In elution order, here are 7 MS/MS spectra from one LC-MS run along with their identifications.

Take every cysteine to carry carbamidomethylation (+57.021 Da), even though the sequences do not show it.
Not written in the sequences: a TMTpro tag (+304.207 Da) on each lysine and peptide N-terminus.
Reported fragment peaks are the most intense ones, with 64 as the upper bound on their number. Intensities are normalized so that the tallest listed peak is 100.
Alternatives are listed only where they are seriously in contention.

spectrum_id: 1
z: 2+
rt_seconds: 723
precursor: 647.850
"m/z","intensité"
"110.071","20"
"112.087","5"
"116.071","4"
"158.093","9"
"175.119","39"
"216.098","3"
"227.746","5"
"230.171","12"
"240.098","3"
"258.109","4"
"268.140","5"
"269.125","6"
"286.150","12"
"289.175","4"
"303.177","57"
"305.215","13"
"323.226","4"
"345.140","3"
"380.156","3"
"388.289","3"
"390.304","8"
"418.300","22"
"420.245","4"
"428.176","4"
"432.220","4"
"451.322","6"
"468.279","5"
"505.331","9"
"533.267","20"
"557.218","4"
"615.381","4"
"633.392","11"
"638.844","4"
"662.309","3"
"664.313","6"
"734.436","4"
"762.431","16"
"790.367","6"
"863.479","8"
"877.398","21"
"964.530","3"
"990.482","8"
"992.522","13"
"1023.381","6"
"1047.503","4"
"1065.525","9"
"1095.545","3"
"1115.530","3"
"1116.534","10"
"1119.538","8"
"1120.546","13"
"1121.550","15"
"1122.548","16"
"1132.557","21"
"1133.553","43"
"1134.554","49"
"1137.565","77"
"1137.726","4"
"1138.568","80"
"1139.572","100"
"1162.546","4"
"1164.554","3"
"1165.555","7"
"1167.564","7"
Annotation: y1 +R at 175.12, y2 +Q at 303.18, y3 +E at 432.22, y4 +T at 533.27, y5 +E at 662.31, y6 +Q at 790.37, y7 +S at 877.40, b1 +I at 418.30, b2 +S at 505.33, b3 +Q at 633.39, b4 +E at 762.43, b5 +T at 863.48, b6 +E at 992.52, y1-NH3 at 158.09, y2-NH3 at 286.15, b3-H2O at 615.38, a1 at 390.30, a4 at 734.44, a6 at 964.53, prec-H2O++ at 638.84, internal SQE at 345.14, immonium R-NH3 at 112.09, tag ion at 305.22
Putative peptide: ISQETEQR
Probability correct: 0.99
Modifications: only the fixed ones

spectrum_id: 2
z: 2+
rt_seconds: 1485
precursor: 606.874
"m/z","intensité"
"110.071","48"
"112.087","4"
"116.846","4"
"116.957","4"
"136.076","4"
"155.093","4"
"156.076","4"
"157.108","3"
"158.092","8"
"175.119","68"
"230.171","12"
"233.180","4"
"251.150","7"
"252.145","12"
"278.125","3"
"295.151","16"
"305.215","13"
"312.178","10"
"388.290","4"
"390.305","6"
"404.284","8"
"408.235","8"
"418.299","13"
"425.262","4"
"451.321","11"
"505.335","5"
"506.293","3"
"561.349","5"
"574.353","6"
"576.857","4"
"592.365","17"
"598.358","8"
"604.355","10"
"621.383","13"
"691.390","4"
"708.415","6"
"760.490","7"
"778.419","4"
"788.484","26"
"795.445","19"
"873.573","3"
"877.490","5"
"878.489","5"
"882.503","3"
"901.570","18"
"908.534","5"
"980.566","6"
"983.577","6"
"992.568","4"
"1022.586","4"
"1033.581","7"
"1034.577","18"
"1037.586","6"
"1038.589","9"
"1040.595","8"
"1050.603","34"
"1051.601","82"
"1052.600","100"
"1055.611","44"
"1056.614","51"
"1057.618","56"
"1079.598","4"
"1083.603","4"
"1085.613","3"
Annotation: y1 +R at 175.12, y2 +H at 312.18, y3 +L at 425.26, y5 +PV at 621.38, y6 +S at 708.42, y7 +S at 795.45, b1 +L at 418.30, b2 +S at 505.34, b3 +S at 592.37, b5 +PV at 788.48, b6 +L at 901.57, y1-H2O at 157.11, y1-NH3 at 158.09, y2-NH3 at 295.15, y3-NH3 at 408.24, y5-NH3 at 604.36, y6-NH3 at 691.39, y7-NH3 at 778.42, b3-H2O at 574.35, a1 at 390.31, a5 at 760.49, a6 at 873.57, prec-NH3++ at 598.36, immonium H at 110.07, immonium R-NH3 at 112.09, tag ion at 305.22
Putative peptide: LSSPVLHR
Probability correct: 0.99
Modifications: only the fixed ones

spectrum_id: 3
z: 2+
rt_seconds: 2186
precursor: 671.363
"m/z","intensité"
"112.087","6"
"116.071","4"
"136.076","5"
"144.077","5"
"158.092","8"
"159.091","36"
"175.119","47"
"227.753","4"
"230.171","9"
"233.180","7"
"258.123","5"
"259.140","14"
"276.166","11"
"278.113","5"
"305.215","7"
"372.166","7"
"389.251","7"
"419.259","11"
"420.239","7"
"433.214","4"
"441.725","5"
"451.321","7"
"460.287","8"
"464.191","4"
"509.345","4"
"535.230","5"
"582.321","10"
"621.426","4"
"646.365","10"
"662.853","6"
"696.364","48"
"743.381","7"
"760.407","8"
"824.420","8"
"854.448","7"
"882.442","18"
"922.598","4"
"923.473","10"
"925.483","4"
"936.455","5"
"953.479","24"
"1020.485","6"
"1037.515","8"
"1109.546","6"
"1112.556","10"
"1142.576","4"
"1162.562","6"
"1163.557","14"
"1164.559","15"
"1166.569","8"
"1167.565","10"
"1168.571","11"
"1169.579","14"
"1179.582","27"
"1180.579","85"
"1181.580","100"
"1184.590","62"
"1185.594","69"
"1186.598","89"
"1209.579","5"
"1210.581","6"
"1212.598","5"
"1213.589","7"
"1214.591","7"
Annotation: y1 +R at 175.12, y2 +T at 276.17, y3 +I at 389.25, y4 +A at 460.29, y5 +W at 646.37, y6 +N at 760.41, y7 +Y at 923.47, b1 +N at 419.26, b2 +Y at 582.32, b3 +N at 696.36, b4 +W at 882.44, b5 +A at 953.48, y1-NH3 at 158.09, y2-NH3 at 259.14, y6-NH3 at 743.38, b5-NH3 at 936.46, a4 at 854.45, a5 at 925.48, prec-NH3++ at 662.85, internal NWA at 372.17, internal YNW at 464.19, internal YNWA at 535.23, immonium R-NH3 at 112.09, immonium Y at 136.08, immonium W at 159.09, tag ion at 305.22
Putative peptide: NYNWAITR
Probability correct: 0.99
Modifications: only the fixed ones

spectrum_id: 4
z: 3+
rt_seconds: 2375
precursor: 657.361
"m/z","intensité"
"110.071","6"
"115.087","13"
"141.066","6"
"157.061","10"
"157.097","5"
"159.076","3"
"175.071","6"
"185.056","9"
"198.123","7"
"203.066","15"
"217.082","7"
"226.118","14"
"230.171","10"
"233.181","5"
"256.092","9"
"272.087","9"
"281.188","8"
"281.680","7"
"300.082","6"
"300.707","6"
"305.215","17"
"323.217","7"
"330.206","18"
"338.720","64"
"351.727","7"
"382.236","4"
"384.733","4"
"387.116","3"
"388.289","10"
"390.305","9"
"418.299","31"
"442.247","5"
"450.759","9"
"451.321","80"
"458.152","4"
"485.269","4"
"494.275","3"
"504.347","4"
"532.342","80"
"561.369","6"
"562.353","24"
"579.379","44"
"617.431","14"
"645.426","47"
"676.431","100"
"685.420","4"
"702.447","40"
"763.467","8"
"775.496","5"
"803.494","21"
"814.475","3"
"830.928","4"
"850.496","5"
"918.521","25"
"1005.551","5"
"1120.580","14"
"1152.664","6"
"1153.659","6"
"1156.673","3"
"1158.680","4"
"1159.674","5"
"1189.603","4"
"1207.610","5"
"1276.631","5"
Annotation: y1 +K at 451.32, y2 +Q at 579.38, y3 +P at 676.43, y3++ at 338.72, y4 +S at 763.47, y4++ at 382.24, y5 +S at 850.50, b1 +L at 418.30, b2 +N at 532.34, b3 +L at 645.43, b4 +G at 702.45, b5 +T at 803.49, b6 +D at 918.52, b7 +S at 1005.55, b8 +D at 1120.58, b9 +S at 1207.61, y2-H2O at 561.37, y2-NH3 at 562.35, y2-NH3++ at 281.68, y3-NH3++ at 330.21, b4-NH3 at 685.42, b9-H2O at 1189.60, b10-H2O at 1276.63, a1 at 390.31, a2 at 504.35, a3 at 617.43, a5 at 775.50, internal GT-H2O at 141.07, internal SS-H2O at 157.06, internal GT at 159.08, internal SS at 175.07, internal DS-H2O at 185.06, internal PQ-CO at 198.12, internal DS at 203.07, internal TD at 217.08, internal PQ at 226.12, tag ion at 305.22
Putative peptide: LNLGTDSDSSPQK
Probability correct: 0.99
Modifications: only the fixed ones

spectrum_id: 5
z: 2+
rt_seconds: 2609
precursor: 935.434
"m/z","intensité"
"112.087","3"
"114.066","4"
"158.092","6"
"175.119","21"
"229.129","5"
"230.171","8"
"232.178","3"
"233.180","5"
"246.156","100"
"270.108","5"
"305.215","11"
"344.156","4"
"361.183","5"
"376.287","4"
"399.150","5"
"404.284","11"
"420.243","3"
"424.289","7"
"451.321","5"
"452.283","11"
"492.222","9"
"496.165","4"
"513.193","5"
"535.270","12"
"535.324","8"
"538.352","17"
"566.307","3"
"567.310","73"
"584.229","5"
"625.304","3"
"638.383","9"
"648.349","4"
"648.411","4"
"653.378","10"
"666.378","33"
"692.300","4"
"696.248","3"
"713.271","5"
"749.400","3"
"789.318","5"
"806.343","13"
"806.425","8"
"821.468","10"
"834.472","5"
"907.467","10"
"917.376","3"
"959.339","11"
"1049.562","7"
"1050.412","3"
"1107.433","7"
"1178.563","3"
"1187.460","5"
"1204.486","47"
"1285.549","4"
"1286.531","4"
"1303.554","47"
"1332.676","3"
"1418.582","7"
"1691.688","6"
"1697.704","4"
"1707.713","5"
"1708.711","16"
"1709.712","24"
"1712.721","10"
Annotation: y1 +R at 175.12, y2 +A at 246.16, y3 +D at 361.18, y4 +M at 492.22, y6 +AE at 692.30, y7 +N at 806.34, y9 +DE at 1050.41, y10 +G at 1107.43, y11 +P at 1204.49, y12 +V at 1303.55, y13 +D at 1418.58, b1 +F at 452.28, b2 +D at 567.31, b3 +V at 666.38, b8 at 1178.56, y1-NH3 at 158.09, y2-NH3 at 229.13, y3-NH3 at 344.16, y7-NH3 at 789.32, y8-H2O at 917.38, y11-NH3 at 1187.46, y12-H2O at 1285.55, y12-NH3 at 1286.53, a1 at 424.29, a3 at 638.38, internal PGD at 270.11, internal PGDE at 399.15, internal PGDEN at 513.19, internal PGDENA at 584.23, immonium R-NH3 at 112.09, tag ion at 305.22
Putative peptide: FDVPGDENAEMDAR
Probability correct: 0.99
Modifications: only the fixed ones

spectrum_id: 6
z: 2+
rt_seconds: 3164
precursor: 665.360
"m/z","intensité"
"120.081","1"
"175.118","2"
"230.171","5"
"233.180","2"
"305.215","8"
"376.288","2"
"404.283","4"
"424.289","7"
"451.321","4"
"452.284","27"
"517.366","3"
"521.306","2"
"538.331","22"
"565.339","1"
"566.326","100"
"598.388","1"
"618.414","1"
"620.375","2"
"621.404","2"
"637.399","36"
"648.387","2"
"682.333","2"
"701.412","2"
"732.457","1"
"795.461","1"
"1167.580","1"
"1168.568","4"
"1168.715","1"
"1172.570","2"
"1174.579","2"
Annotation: y1 +R at 175.12, y5 at 682.33, b3 +TLE at 648.39, b4 +F at 795.46, immonium F at 120.08, tag ion at 305.22
Putative peptide: TLEFCLSR
Probability correct: 0.90
Modifications: only the fixed ones

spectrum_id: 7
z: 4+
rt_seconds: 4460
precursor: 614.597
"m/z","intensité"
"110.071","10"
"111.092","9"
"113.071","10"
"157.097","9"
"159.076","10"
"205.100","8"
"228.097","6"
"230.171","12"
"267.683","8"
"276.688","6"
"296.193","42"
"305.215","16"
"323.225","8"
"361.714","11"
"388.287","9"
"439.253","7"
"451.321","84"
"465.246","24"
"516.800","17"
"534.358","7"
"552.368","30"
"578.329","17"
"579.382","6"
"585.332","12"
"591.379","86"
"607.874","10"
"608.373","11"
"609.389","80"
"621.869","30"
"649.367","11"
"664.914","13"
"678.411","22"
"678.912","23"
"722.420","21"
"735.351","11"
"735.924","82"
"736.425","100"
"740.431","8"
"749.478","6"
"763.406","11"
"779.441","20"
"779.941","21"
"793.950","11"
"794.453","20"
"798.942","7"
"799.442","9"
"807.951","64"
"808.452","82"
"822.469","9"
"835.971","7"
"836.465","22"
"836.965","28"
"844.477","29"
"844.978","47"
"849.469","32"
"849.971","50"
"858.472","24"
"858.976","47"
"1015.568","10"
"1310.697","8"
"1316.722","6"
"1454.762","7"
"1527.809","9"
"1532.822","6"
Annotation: y1 +K at 451.32, y2 +T at 552.37, y2++ at 276.69, y3 +G at 609.39, y4 +M at 740.43, b1 +C at 465.25, b2 +L at 578.33, b3 +A at 649.37, b4 +N at 763.41, b6++ +LR at 516.80, b8++ +PL at 621.87, b9++ +L at 678.41, b10++ +D at 735.92, b11++ +S at 779.44, b12++ +G at 807.95, b13++ +T at 858.47, y2-H2O at 534.36, y2-H2O++ at 267.68, y3-H2O at 591.38, y3-H2O++ at 296.19, y4-H2O at 722.42, y4-H2O++ at 361.71, b6-NH3 at 1015.57, b12-H2O++ at 798.94, b12-NH3++ at 799.44, b13-H2O++ at 849.47, internal GT at 159.08, internal PLLD at 439.25, tag ion at 305.22, b9++ iso1 at 678.91, b10++ iso1 at 736.43, b11++ iso1 at 779.94, b12++ iso1 at 808.45, b13-H2O++ iso1 at 849.97, b13++ iso1 at 858.98
Putative peptide: CLANLRPLLDSGTMGTK
Probability correct: 0.99
Modifications: only the fixed ones

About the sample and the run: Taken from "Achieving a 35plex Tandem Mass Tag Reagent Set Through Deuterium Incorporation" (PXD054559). The sample was sourced from Homo sapiens. The sample: material: cells. Proteins were digested with trypsin. The data were collected using HCD fragmentation.